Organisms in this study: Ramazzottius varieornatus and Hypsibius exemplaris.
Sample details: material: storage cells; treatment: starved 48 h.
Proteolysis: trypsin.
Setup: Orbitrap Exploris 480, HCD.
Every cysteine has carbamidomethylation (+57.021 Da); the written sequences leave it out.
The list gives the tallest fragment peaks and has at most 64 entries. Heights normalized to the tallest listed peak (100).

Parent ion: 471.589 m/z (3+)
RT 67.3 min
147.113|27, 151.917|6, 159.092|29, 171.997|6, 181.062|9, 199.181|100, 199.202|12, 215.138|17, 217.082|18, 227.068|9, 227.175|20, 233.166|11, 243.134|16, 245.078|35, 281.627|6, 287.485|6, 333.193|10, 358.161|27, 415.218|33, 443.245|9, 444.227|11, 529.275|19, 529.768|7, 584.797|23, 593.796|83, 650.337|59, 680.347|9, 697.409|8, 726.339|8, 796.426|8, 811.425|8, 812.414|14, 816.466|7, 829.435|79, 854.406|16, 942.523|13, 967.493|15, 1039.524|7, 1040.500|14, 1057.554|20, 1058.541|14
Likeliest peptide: LLEDIPRDQWK, near certain
Formula: C64H101N17O19; Calculated monoisotopic mass: 1411.7460 Da; Intensity explained: 82%; Cleavages seen: 7 of 10; Source protein: Glucose-6-phosphate 1-dehydrogenase (RvY_05082-1, A0A1D1UTU6); Position in protein: 28-38; Species: Ramazzottius varieornatus; Measured neutral mass: 1411.745 Da; Order not fixed by the main ion series: P6-Q9
Annotation:
147.113|27 <y1>, 151.917|6 <none>, 159.092|29 <Imm-W>, 171.997|6 <none>, 181.062|9 <none>, 199.181|100 <a2>, 199.202|12 <none>, 215.138|17 <internal-LE-CO>, 217.082|18 <internal-ED-CO>, 227.068|9 <internal-ED-H2O>, 227.175|20 <b2>, 233.166|11 <none>, 243.134|16 <internal-LE>, 245.078|35 <internal-ED>, 281.627|6 <none>, 287.485|6 <none>, 333.193|10 <y2>, 358.161|27 <internal-LED>, 415.218|33 <y6++>, 443.245|9 <none>, 444.227|11 <y3-NH3>, 529.275|19 <y8++>, 529.768|7 <none>, 584.797|23 <y9-H2O++>, 593.796|83 <y9++>, 650.337|59 <y10++>, 680.347|9 <none>, 697.409|8 <none>, 726.339|8 <none>, 796.426|8 <none>, 811.425|8 <y6-H2O>, 812.414|14 <y6-NH3>, 816.466|7 <none>, 829.435|79 <y6>, 854.406|16 <none>, 942.523|13 <y7>, 967.493|15 <none>, 1039.524|7 <y8-H2O>, 1040.500|14 <y8-NH3>, 1057.554|20 <y8>, 1058.541|14 <none>